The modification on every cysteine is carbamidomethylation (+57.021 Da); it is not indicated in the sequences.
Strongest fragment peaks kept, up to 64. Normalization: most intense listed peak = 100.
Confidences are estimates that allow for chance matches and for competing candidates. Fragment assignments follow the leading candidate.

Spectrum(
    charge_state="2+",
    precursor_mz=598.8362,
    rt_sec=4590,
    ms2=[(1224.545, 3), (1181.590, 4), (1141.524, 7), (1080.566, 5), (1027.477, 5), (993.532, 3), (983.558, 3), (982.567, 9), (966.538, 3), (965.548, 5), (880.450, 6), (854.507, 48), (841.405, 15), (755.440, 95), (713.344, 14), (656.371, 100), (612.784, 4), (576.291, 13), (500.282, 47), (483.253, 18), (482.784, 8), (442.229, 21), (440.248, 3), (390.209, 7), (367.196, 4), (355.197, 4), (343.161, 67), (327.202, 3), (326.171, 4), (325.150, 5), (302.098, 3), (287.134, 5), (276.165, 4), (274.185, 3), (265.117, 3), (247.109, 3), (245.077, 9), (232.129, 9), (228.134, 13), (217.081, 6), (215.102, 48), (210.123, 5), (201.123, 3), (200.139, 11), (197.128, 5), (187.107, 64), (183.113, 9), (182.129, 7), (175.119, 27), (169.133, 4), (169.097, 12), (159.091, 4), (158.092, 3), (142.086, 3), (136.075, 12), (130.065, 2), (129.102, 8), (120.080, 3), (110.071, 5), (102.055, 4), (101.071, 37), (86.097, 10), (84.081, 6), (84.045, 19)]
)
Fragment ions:
656.371,y6
755.440,y7
343.161,b3
187.107,a2
215.102,b2
854.507,y8
500.282,y4
101.071,imm Q
175.119,y1
442.229,b4
84.045,imm E-H2O
483.253,y4-NH3
228.134,internal VQ
200.139,internal VQ-CO
982.567,y9
482.784,y9-H2O^2
965.548,y9-NH3
287.134,y2-NH3
325.150,b3-H2O
197.128,internal VP
326.171,internal PVE
169.133,internal VP-CO
102.055,imm E
158.092,y1-NH3
327.202,internal VQV
Best hit: DVQVVGVPVER
Est. probability: 0.99
Competing matches: none in contention
PTMs: none | Theoretical neutral mass: 1195.6561 Da | Bonds covered: 6 of 10 | Precursor neutral mass: 1195.658 Da | Residues whose order the peaks leave open: D1-V2, G6-V7, P8-E10
Probably co-isolated: VDEYM[Oxidation]NWQHWNTR (3+, m/z 598.93): y2 276.165, y3 390.209, y4 576.291, y5 713.344, y6 841.405, y8 1141.524

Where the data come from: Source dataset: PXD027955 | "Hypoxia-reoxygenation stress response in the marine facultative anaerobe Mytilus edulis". The sample was prepared from Mytilus edulis. Proteolytic enzyme: trypsin. MS used: Q Exactive.